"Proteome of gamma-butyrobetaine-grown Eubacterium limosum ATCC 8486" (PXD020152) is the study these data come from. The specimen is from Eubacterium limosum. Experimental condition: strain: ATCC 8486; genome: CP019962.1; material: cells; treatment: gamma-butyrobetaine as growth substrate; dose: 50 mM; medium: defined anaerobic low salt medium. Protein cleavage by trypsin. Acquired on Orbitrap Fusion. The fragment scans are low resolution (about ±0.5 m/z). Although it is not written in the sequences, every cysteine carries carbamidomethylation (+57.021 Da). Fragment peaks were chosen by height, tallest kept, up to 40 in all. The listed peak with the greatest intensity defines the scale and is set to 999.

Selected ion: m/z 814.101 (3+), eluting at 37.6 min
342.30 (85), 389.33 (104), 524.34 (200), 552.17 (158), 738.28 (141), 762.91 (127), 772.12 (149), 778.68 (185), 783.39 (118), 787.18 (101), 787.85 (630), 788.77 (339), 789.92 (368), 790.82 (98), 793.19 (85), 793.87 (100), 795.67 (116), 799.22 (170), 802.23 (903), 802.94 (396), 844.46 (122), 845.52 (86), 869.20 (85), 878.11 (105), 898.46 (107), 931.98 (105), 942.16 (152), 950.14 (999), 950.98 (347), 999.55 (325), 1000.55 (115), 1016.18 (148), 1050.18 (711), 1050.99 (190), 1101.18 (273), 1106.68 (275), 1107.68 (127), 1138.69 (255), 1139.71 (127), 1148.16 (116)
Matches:
* DLLTVPTDEIKDTTVLQTYFK [strong, 90%]
Modified residues: none | Chemical formula: C111H178N24O37 | Theoretical neutral mass: 2439.2785 Da | Explained intensity: 44% | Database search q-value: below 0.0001 | Order not fixed by the main ion series: D1-L2, T4-V5, P6-D8, E9-T13, T18-K21
What each peak is:
- 799.22: y6
- 898.46: y7
- 999.55: y8
- 793.87: y13^2
- 950.14: y16^2
- 1050.18: y18^2
- 1106.68: y19^2
- 738.28: y19^3
- 342.30: b3
- 772.12: b14^2
- 878.11: b16^2
- 942.16: b17^2
- 524.34: b5-H2O
- 762.91: b14-H2O^2
- 869.20: b16-H2O^2
- 1138.69: b20-H2O^2
- 1000.55: y8 M+1